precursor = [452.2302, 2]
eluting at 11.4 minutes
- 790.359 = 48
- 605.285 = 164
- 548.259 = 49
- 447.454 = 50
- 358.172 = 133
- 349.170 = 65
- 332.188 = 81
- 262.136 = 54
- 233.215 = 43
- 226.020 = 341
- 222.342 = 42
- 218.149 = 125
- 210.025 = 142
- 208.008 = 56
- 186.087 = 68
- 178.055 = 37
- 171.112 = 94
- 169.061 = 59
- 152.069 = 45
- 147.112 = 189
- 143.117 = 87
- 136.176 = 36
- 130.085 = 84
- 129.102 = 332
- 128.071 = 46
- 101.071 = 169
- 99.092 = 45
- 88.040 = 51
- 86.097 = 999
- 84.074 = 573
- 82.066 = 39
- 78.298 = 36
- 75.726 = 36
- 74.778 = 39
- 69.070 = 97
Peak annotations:
y1	147.11
y2	218.15
y3	332.19
y5	548.26
y6	605.29
y8	790.36
b2	171.11
y1-H2O	129.10
y1-NH3	130.09
y7-H2O++	358.17
a2	143.12
int. GQ	186.09
Imm-L/I	86.10
Imm-Q	101.07
Candidate: IGQGSENAK
Confidence: 0.99
PTMs: none
Molecular formula: C36H62N12O15
Calculated mass: 902.4458 Da
Precursor error: +0.1 ppm
Explained intensity: 58%
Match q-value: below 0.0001
Protein: Protein RecA (recA, Q04IM6)
Location: 315-323
Organism: Streptococcus pneumoniae
Precursor neutral mass: 902.446 Da
Order not fixed by the main ion series: S5-E6

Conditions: The study's record names Streptococcus pneumoniae TIGR4 and Streptococcus pneumoniae D39. Sample details: strain: TIGR4; genotype: wild type; material: cell lysate; extract: size-exclusion fractions 4-5, >10 kDa, SDS-PAGE band. Protease used: trypsin. Spectra from Q Exactive HF.